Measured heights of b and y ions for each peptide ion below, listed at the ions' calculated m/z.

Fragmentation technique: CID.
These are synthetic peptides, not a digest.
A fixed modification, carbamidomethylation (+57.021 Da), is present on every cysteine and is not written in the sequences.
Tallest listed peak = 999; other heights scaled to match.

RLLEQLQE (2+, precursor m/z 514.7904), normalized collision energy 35
148.060	80	y1
270.192	40	b2
276.119	280	y2
320.692	60	b5(2+)
377.235	629	b6(2+)
383.277	310	b3
389.203	150	y3
441.264	999	b7(2+)
640.378	589	b5
646.304	90	y5
753.462	769	b6
759.388	20	y6
881.520	879	b7

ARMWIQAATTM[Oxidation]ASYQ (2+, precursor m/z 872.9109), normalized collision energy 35
310.140	210	y2
359.186	20	b3
397.172	80	y3
468.209	150	y4
545.265	130	b4
615.244	180	y5
639.310	30	b11(2+)
658.349	500	b5
674.829	80	b12(2+)
716.292	340	y6
718.345	170	b13(2+)
786.408	569	b6
799.876	679	b14(2+)
817.340	609	y7
837.392	110	y14(2+)
857.445	460	b7
888.377	160	y8
928.482	999	b8
959.414	340	y9
1029.530	589	b9
1087.472	320	y10
1130.578	350	b10
1200.557	130	y11
1277.613	340	b11
1348.650	340	b12
1386.636	10	y12
1435.682	430	b13
1517.676	50	y13
1598.745	210	b14

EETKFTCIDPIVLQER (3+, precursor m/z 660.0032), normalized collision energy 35
259.092	10	b2
273.156	20	y4(2+)
304.162	80	y2
322.690	40	y5(2+)
360.140	10	b3
379.232	10	y6(2+)
427.758	999	y7(2+)
432.220	330	y3
448.695	10	b7(2+)
485.272	190	y8(2+)
488.235	20	b4
505.237	50	b8(2+)
541.814	20	y9(2+)
545.304	659	y4
562.750	280	b9(2+)
611.276	110	b10(2+)
621.829	110	y10(2+)
635.304	30	b5
644.373	749	y5
667.818	50	b11(2+)
672.353	30	y11(2+)
717.353	220	b12(2+)
736.351	20	b6
745.887	20	y12(2+)
757.457	110	y6
773.895	110	b13(2+)
809.935	30	y13(2+)
837.924	50	b14(2+)
854.509	919	y7
860.459	130	y14(2+)
896.382	40	b7
902.445	40	b15(2+)
969.536	240	y8
1009.466	90	b8
1082.620	20	y9
1124.493	280	b9